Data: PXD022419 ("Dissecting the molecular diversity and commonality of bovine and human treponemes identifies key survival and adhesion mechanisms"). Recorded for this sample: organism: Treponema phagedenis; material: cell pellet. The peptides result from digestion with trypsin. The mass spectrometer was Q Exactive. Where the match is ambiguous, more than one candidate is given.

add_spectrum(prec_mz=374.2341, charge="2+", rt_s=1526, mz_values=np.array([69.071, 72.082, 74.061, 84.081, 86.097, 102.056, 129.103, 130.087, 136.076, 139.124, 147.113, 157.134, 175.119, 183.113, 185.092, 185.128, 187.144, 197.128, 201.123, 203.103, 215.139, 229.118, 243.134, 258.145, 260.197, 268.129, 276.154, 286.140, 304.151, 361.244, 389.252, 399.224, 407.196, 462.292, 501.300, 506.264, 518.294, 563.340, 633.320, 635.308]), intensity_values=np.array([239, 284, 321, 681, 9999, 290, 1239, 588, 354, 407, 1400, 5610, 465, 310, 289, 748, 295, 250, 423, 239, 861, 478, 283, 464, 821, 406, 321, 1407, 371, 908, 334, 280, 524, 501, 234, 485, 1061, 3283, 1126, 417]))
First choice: AITTTLK (confidence 0.99)
Modified residues: none
Formula: C33H62N8O11
Monoisotopic mass: 746.4538 Da
Share of listed intensity explained: 76%
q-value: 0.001
Measured neutral mass: 746.454 Da
Order not shown by the fragments: A1-I2
Marked peaks: 74.061 (imm T); 84.081 (imm K-NH3); 86.097 (imm L/I); 129.103 (y1-H2O+); 130.087 (y1-NH3+); 147.113 (y1+); 157.134 (a2+); 185.092 (int. TT-H2O); 185.128 (b2+); 187.144 (int. IT-CO); 197.128 (int. IT-H2O); 203.103 (int. TT); 215.139 (int. IT); 260.197 (y2+); 286.140 (int. TTT-H2O); 304.151 (int. TTT); 361.244 (y3+); 462.292 (y4+); 563.340 (y5+)